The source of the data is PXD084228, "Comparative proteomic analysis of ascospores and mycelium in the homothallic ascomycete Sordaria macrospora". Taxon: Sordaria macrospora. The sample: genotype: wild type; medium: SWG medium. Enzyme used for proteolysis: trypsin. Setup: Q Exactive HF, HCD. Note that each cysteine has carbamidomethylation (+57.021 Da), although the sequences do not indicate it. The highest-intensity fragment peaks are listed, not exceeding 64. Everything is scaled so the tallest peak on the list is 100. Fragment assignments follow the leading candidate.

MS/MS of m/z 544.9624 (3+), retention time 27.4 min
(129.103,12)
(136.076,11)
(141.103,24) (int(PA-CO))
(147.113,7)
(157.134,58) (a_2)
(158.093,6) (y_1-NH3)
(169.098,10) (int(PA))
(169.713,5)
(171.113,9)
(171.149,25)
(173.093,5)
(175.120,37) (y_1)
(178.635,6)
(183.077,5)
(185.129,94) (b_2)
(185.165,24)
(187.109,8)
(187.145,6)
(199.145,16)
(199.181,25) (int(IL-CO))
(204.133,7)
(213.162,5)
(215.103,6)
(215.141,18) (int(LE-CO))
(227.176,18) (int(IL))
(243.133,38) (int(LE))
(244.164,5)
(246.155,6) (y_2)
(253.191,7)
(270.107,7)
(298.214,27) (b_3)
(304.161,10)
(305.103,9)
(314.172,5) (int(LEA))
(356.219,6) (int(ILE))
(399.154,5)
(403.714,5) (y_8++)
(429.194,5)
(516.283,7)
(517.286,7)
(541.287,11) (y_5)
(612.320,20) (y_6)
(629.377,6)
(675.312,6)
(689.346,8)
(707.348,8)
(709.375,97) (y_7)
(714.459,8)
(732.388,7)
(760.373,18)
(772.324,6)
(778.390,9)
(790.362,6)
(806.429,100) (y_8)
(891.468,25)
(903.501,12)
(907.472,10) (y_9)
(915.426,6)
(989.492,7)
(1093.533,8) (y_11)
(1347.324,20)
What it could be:
  LAILEADTPPAGTHAR, high
Modifications: none
Calculated monoisotopic mass: 1631.8631 Da
Precursor error: +1.4 ppm
Intensity explained: 63%
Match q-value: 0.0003
From protein: Glutamine amidotransferase domain-containing protein (SMACR_01038, A0A8S8ZRX7)
Location: 17-32
Neutral mass: 1631.865 Da